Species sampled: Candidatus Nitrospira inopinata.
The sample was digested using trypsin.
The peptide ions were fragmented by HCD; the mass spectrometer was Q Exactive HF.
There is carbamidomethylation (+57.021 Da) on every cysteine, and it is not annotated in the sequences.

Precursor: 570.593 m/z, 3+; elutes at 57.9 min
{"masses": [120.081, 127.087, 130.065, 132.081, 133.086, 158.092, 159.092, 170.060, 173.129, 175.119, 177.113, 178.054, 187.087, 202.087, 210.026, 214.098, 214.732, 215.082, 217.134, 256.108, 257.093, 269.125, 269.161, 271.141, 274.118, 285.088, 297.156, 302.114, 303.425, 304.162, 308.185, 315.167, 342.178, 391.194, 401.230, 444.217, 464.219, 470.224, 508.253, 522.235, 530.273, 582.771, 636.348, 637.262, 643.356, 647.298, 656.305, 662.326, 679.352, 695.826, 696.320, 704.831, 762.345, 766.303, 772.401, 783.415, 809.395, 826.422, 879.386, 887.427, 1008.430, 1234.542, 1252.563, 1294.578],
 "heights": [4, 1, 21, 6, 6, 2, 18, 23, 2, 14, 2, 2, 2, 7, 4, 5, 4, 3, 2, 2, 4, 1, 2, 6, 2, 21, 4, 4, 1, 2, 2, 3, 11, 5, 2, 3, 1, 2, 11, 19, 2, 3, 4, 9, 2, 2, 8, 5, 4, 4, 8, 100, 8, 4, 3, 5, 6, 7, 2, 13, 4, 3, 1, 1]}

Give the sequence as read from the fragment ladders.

The precursor ion at m/z 570.593 carries charge 3+, so its neutral mass is 1708.757 Da.

y series from the C-terminal end, starting value H2O + H+ (19.018):
y1 175.119: +156.101 = R
y2 304.162: +129.043 = E
y3 391.194: +87.032 = S
y4 522.235: +131.041 = M
y5 637.262: +115.027 = D
y6 766.303: +129.041 = E
y7 879.386: +113.083 = L/I
y8 1008.430: +129.044 = E
The whole peptide (MH+) lies 701.33 above the last y ion, matching a gap of unknown composition

From these steps alone: (701.33 Da)ELEDMSER. L stands for leucine or isoleucine, which have the same mass.

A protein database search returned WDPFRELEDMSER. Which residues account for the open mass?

701.33 = WDPFR (calculated 701.329)
The peptide's calculated mass is 1708.752 Da.

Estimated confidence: 0.99
What each peak is:
imm(F) 120.081
y_1-NH3 158.092
imm(W) 159.092
y_1 175.119
a_2 274.118
b_2 302.114
y_2 304.162
y_3 391.194
int(PFR) 401.230
b_7-NH3²⁺ 464.219
y_11³⁺ 470.224
y_4 522.235
int(PFRE) 530.273
y_9²⁺ 582.771
y_5 637.262
int(PFREL) 643.356
y_10-H2O²⁺ 647.298
y_10²⁺ 656.305
y_11-H2O²⁺ 695.826
y_11-NH3²⁺ 696.320
y_11²⁺ 704.831
y_12²⁺ 762.345
y_6 766.303
int(PFRELE) 772.401
y_7 879.386
y_8 1008.430
y_10-NH3 1294.578